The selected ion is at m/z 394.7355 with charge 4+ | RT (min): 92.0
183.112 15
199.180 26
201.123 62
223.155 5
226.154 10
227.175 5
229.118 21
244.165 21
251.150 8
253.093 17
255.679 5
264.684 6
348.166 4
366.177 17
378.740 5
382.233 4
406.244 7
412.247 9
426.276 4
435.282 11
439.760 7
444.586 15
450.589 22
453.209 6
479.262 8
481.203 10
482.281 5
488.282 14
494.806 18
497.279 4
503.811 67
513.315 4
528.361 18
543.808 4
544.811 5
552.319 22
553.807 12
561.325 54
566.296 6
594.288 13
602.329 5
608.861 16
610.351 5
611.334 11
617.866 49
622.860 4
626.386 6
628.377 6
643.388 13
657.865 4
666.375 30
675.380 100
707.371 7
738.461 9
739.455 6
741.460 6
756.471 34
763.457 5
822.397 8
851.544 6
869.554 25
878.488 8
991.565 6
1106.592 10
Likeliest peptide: ILDLDHLLDRKPK [almost certain, 99%]
Modifications: none
Chemical formula: C71H122N20O20
Bonds covered: 10 of 12
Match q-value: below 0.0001
Residues whose order the peaks leave open: R10-K11, P12-K13
Peak identities:
- 199.180: a2
- 201.123: LD-CO internal
- 223.155: HL-CO internal
- 226.154: y2-H2O
- 227.175: b2
- 229.118: LD internal
- 244.165: y2
- 251.150: HL internal
- 253.093: DH internal
- 264.684: y4^2
- 366.177: LDH internal
- 378.740: y6^2
- 412.247: y10^3
- 426.276: y7-H2O^2
- 435.282: y7^2
- 450.589: y11^3
- 479.262: LDHL internal
- 481.203: DLDH internal
- 488.282: y12^3
- 494.806: y8-H2O^2
- 497.279: DRKP internal
- 503.811: y8^2
- 513.315: LDRK internal
- 528.361: y4
- 552.319: y9-H2O^2
- 561.325: y9^2
- 608.861: y10-H2O^2
- 617.866: y10^2
- 643.388: y5
- 666.375: y11-H2O^2
- 675.380: y11^2
- 707.371: b6
- 738.461: y6-H2O
- 756.471: y6
- 851.544: y7-H2O
- 869.554: y7

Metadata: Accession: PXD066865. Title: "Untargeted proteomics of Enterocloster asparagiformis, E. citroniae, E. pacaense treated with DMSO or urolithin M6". The sample: material: cell lysate; treatment: vehicle (DMSO); time: 4 h. Peptides were generated by digestion with trypsin. The data come from Orbitrap Fusion.